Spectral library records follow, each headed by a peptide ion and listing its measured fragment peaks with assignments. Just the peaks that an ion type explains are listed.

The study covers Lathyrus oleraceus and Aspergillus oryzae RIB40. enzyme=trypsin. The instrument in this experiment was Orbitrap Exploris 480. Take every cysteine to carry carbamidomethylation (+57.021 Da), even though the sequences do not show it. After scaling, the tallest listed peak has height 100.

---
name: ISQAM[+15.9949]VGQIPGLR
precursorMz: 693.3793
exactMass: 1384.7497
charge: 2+
mass_to_charge: [1208.686,1185.629,1057.588,993.589,986.553,944.482,922.556,839.509,831.401,740.446,683.425,593.325,555.364,547.255,442.277,434.172,425.252,400.220,347.141,345.228,329.184,311.173,287.136,219.079,216.099,201.124,200.102,175.120]
i: [5,6,37,25,33,5,18,46,8,100,12,6,13,9,90,11,10,7,6,7,5,16,16,6,10,6,7,9]
ann: ["y12-CH4SO","y11","y10","y10-CH4SO","y9","b9","y9-CH4SO","y8","b8","y7","y6","y11^2+","y5","b5","y4","SQAM[+15.9949] internal","y4-NH3","b4","QAM[+15.9949] internal","y3","b3","b3-H2O","SQA internal","AM[+15.9949] internal","SQ internal","b2","QA internal","y1"]
Confidence: 0.99

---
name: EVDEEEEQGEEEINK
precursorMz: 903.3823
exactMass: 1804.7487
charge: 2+
mass_to_charge: [1577.662,1333.580,1204.544,1075.491,946.455,818.399,632.328,503.284,503.164,374.243,374.120,326.137,261.155,259.093,245.077,201.124,129.104]
i: [49,36,57,82,33,100,30,37,25,29,44,46,44,35,72,69,25]
ann: ["y13","y11","y10","y9","y8","y7","y5","y4","DEEE internal","y3","DEE internal","b3-H2O","y2","EE internal","DE internal","a2","y1-H2O"]
Confidence: 0.99

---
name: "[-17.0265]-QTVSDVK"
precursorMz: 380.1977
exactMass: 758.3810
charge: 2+
mass_to_charge: [547.310,448.240,361.208,312.158,302.135,294.146,284.159,284.124,246.181,228.170,213.087,203.066,195.077,187.109,185.092,159.113,147.113,130.086,129.103]
i: [37,100,15,4,12,11,8,5,81,5,8,7,8,6,24,4,51,16,22]
ann: ["y5","y4","y3","b3","VSD internal","b3-H2O","a3","VSD-H2O internal","y2","y2-H2O","b2","SD internal","b2-H2O","VS internal","a2","VS-CO internal","y1","y1-NH3","y1-H2O"]
Confidence: 0.99

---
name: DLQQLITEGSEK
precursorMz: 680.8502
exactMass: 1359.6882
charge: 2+
mass_to_charge: [1004.529,876.464,763.388,650.303,598.309,557.797,549.252,420.208,357.177,229.117,211.109,201.124]
i: [64,55,94,72,24,60,29,43,29,40,47,100]
ann: ["y9","y8","y7","y6","b5","y10-H2O^2+","y5","y4","b3","b2","b2-H2O","a2"]
Confidence: 0.99

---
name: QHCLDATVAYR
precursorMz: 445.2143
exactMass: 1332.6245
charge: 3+
mass_to_charge: [662.368,637.242,636.259,609.341,508.292,409.220,409.127,338.183,249.098,175.119,136.076]
i: [33,10,8,13,58,58,8,11,7,45,100]
ann: ["y6-H2O","b5-NH3","b5-H2O","y5","y4","y3","b3-NH3","y2","b2-NH3","y1","imm. Y"]
Confidence: 0.99

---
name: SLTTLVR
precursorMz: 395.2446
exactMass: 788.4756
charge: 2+
mass_to_charge: [589.367,488.317,387.268,386.238,302.173,274.186,201.122,175.119,173.128]
i: [89,19,8,6,4,5,19,13,100]
ann: ["y5","y4","y3","p-H2O^2+","b3","y2","b2","y1","a2"]
Confidence: 0.99